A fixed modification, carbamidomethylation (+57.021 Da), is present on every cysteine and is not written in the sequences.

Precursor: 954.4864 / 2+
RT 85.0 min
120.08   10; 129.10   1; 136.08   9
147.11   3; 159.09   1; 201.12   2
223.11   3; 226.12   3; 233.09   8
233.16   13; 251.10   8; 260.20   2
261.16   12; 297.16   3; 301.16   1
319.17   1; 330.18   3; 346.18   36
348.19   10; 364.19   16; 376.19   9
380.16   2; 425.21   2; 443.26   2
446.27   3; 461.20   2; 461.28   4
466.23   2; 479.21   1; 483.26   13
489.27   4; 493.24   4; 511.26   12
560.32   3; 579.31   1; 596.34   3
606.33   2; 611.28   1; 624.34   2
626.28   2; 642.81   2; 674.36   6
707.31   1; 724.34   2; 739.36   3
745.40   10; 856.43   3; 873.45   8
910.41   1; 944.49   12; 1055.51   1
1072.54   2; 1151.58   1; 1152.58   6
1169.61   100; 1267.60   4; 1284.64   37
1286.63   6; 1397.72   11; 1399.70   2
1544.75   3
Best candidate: YSLFIDPQAQANNWLK (confident, 99%)
Elemental formula: C89H130N22O25
Calculated monoisotopic mass: 1906.9577 Da
Share of listed intensity explained: 92%
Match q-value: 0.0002
Precursor neutral mass: 1906.958 Da
Order not shown by the fragments: Y1-S2, P7-Q8
Peak assignments:
ion	m/z
immonium F	120.08
y(1)-H2O	129.10
immonium Y	136.08
y(1)	147.11
immonium W	159.09
int SL	201.12
a(2)	223.11
int PQ	226.12
b(2)-H2O	233.09
int LF-CO	233.16
b(2)	251.10
y(2)	260.20
int LF	261.16
int PQA	297.16
int SLF-H2O	330.18
b(3)-H2O	346.18
int SLF	348.19
b(3)	364.19
int FID	376.19
int PQAQ	425.21
y(3)	446.27
int SLFI	461.28
a(4)	483.26
int LFID	489.27
b(4)-H2O	493.24
b(4)	511.26
y(4)	560.32
a(5)	596.34
b(5)-H2O	606.33
b(5)	624.34
y(11)(2+)	642.81
y(5)	674.36
b(6)	739.36
y(6)	745.40
y(7)-NH3	856.43
y(7)	873.45
y(8)	944.49
y(10)-NH3	1152.58
y(10)	1169.61
y(11)-NH3	1267.60
y(11)	1284.64
y(12)	1397.72

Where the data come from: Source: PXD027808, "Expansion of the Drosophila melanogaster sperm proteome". The biological material was derived from Drosophila melanogaster. Experimental condition: strain: w1118; material: sperm from seminal vesicles; time: 7 days old; medium: cornmeal medium. The peptides result from digestion with trypsin. Data acquired on Q Exactive.